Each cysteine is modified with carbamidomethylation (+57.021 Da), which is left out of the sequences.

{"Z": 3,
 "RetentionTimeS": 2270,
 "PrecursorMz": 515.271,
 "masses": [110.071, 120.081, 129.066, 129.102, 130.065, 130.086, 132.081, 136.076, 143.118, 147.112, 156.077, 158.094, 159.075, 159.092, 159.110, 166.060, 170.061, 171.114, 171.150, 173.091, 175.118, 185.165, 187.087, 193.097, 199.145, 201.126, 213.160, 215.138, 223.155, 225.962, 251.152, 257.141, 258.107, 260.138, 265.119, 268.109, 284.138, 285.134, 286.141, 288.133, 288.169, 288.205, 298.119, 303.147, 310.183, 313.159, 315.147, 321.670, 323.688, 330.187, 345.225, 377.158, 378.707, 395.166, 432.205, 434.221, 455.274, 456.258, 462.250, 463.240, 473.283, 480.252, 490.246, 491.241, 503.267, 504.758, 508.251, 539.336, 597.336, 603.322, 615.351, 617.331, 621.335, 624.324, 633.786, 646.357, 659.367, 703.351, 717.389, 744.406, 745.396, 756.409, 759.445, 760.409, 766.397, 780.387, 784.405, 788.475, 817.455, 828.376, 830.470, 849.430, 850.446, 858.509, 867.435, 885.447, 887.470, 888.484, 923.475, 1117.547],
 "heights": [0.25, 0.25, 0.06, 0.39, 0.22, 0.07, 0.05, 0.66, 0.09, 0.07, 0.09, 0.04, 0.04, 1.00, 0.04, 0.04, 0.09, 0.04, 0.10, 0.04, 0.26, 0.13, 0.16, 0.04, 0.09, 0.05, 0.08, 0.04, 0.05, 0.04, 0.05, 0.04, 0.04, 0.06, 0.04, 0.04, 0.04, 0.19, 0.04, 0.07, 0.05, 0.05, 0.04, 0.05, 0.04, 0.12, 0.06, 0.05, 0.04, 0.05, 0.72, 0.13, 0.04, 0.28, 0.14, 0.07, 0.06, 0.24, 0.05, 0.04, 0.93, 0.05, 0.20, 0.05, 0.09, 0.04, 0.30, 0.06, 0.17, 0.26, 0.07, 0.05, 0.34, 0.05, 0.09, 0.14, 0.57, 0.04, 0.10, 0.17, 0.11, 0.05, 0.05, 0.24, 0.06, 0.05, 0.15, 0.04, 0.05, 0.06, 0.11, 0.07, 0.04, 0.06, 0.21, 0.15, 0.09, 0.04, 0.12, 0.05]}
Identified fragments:
  175.118 y1
  288.205 y2
  345.225 y3
  473.283 y4
  659.367 y5
  330.187 y5 2+
  760.409 y6
  923.475 y7
  258.107 b2
  395.166 b3
  508.251 b4
  621.335 b5
  784.405 b6
  885.447 b7
  158.094 y1-NH3
  455.274 y4-H2O
  456.258 y4-NH3
  321.670 y5-NH3 2+
  377.158 b3-H2O
  490.246 b4-H2O
  603.322 b5-H2O
  766.397 b6-H2O
  867.435 b7-H2O
  434.221 b7-H2O 2+
  756.409 a6
  143.118 GL-CO internal
  171.114 GL internal
  223.155 HI-CO internal
  251.152 HI internal
  260.138 TW-CO internal
  265.119 YT internal
  288.133 TW internal
  315.147 WQ internal
  110.071 H immonium
  136.076 Y immonium
  159.092 W immonium
Top candidate: EQHIIYTWQGLR (prob. 99%)
Chemical formula: C71H106N20O19 | Calculated mass: 1542.7943 Da | Matched intensity: 61% | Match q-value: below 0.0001

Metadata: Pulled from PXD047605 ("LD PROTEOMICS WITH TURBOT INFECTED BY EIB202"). Material from Scophthalmus maximus was analysed. The sample: material: liver lipid droplets; time: 48 hours post-injection; treatment: PBS injection (control). The proteins underwent trypsin digestion. Mass spectrometer Q Exactive HF, fragmentation HCD.